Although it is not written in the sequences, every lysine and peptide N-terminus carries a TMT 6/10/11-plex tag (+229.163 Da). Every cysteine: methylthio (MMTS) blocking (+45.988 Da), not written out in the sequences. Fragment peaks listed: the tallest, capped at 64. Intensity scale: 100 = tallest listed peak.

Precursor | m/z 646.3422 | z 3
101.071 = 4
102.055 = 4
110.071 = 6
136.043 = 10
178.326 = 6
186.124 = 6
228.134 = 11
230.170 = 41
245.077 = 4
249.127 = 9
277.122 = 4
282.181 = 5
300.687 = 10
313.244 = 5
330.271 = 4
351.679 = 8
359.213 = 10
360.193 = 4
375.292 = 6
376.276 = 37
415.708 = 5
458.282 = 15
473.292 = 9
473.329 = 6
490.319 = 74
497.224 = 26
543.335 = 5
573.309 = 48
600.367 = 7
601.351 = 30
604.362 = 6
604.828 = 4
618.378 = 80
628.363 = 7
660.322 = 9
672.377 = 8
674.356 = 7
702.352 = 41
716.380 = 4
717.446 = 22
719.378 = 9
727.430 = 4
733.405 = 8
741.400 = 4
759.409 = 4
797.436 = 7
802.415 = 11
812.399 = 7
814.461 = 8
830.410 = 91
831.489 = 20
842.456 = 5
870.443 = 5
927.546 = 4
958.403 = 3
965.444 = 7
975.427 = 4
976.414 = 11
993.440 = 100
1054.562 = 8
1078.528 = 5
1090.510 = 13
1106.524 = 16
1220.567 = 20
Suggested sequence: EVDEQM[+31.9898]LNVQNK
Estimated probability: 90%
Modified residues: dioxidation on M6 | Elemental formula: C75[13C]8H139N19[15N]2O29S | Monoisotopic mass: 1935.9977 Da | Precursor mass error: +3.6 ppm | Explained intensity: 78% | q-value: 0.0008 | Precursor neutral mass: 1936.005 Da
Fragment assignments: imm Q at 101.071; imm E at 102.055; internal LN at 228.134; tag ion at 230.170; internal DE at 245.077; internal M[+31.9898]L-CO at 249.127; internal M[+31.9898]L at 277.122; b1 at 359.213; y1 at 376.276; b2 at 458.282; y2-NH3 at 473.292; y2 at 490.319; b3 at 573.309; y3-H2O at 600.367; y3-NH3 at 601.351; y3 at 618.378; a4 at 674.356; b4 at 702.352; y4 at 717.446; a5 at 802.415; b5-H2O at 812.399; y5-NH3 at 814.461; b5 at 830.410; y5 at 831.489; y6-NH3 at 927.546; a6 at 965.444; b6-H2O at 975.427; b6-NH3 at 976.414; b6 at 993.440; a7 at 1078.528; b7 at 1106.524; b8 at 1220.567

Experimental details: This one is from Mus musculus. Sample conditions: strain: C57BL/6J; material: quadriceps muscle; extract: TiO2 phosphopeptide enrichment (acetyl-lysine flow-through); sex: male; mixed groups: young, aged, aged + Corylin, pooled reference. Peptides were generated by digestion with trypsin. Spectrometer: Orbitrap Fusion Lumos.